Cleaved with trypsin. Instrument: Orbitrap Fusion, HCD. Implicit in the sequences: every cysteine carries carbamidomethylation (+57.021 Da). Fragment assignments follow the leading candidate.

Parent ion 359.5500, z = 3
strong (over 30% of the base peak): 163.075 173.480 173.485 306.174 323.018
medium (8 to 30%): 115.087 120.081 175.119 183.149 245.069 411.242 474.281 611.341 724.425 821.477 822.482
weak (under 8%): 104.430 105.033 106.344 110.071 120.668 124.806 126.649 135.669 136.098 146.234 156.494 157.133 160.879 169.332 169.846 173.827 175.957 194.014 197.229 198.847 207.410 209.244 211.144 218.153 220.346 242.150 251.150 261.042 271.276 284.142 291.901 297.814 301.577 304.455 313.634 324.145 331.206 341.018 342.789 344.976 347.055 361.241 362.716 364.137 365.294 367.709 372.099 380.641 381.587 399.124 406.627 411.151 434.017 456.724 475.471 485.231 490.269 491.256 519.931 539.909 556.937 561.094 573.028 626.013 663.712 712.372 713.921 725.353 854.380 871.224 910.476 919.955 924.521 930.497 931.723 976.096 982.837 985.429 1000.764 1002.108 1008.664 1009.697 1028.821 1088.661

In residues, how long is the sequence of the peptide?
9 amino acid residues.

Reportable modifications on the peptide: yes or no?
No, there is none to report.

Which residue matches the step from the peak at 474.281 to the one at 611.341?
The separation is 137.060, consistent with histidine (H) at residue mass 137.059.

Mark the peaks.
mz,ion
175.119,y1
474.281,y3
611.341,y4
306.174,y4²⁺
724.425,y5
362.716,y5²⁺
821.477,y6
411.242,y6²⁺
157.133,a2
110.071,imm(H)

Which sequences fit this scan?
IAAPLHWIR - 99%

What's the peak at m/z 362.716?
Assignment for m/z 362.716: y5²⁺, i.e. the last 5 residues (LHWIR), charge 2+.

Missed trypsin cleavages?
Missed cleavages: none.